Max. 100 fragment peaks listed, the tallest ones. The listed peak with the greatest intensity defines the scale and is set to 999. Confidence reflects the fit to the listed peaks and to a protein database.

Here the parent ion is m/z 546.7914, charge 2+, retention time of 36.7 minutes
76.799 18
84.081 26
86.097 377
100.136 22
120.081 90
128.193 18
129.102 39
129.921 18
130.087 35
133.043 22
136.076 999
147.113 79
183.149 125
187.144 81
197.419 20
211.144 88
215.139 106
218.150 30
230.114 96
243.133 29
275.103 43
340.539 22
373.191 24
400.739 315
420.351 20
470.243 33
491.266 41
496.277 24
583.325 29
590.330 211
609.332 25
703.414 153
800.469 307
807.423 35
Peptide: (+42.01)-SYPLVC(+57.02)IAK (99%)
Calculated mass: 1091.5685 Da
Mass error: -0.2 ppm
Bonds covered: 6 of 8
Ion assignments: imm(Y) at 136.076, imm(L/I) at 86.097, y7(2+) at 400.739, y7 at 800.469, y5 at 590.330, y6 at 703.414, internal-PL-CO at 183.149, internal-PL at 211.144, y1 at 147.113, b2-H2O at 275.103, y4 at 491.266, y1-H2O at 129.102, y1-NH3 at 130.087, internal-PLVC(+57.02) at 470.243, y2 at 218.150, internal-PLVC(+57.02)I at 583.325, imm(K-NH3) at 84.081, internal-LVC(+57.02) at 373.191, imm(C(cam)) at 133.043

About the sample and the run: Species of origin: Homo sapiens. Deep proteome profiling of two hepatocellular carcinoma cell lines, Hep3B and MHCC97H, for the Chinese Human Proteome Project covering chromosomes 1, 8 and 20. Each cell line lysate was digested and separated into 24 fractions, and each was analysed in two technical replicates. Conditions of this sample: run type: fraction series; strain: MHCC97H; material: cells; health: hepatocellular carcinoma; method: Q Exactive, data-dependent LC-MS/MS; fraction: fraction 8. The spectra were recorded with HCD fragmentation.